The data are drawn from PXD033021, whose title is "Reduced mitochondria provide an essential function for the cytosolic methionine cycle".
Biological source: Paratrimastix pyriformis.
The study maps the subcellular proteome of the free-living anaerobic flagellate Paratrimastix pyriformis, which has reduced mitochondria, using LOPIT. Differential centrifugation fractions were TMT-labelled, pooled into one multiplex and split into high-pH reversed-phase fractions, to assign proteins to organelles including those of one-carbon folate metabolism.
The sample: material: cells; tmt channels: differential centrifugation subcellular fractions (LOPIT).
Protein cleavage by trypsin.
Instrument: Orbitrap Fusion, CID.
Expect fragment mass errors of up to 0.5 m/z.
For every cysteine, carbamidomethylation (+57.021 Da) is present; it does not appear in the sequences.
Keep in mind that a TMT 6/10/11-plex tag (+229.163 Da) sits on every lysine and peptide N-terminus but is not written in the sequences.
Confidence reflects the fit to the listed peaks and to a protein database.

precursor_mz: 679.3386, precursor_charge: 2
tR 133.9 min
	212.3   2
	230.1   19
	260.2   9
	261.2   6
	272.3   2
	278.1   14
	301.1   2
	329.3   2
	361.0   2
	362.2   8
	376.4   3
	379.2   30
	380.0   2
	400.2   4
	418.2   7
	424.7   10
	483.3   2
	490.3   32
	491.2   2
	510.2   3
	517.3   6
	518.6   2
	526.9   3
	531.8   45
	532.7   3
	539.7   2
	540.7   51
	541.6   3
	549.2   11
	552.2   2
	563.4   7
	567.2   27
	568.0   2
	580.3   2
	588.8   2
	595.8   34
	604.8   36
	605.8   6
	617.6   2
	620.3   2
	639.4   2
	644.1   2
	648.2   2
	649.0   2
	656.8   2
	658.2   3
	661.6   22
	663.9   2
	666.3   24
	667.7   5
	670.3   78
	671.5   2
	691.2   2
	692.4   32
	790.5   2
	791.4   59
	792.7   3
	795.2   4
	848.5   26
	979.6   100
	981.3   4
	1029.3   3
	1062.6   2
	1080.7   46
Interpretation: VSFEVGMTQM, firm
Modifications: only the fixed ones; Share of listed intensity explained: 58%; Species: Paratrimastix pyriformis; Residues the ladder does not order: S2-F3, Q9-M10
Peak annotations: y2 278.1, y3 379.2, y4 510.2, y5 567.2, y6 666.3, y7 795.2, y9 1029.3, b1 329.3, b3 563.4, b4 692.4, b5 791.4, b6 848.5, b7 979.6, b8 1080.7, y2-H2O 260.2, y3-NH3 362.2, y5-H2O 549.2, p-H2O++ 670.3, y3 isotope 380.0, y5 isotope 568.0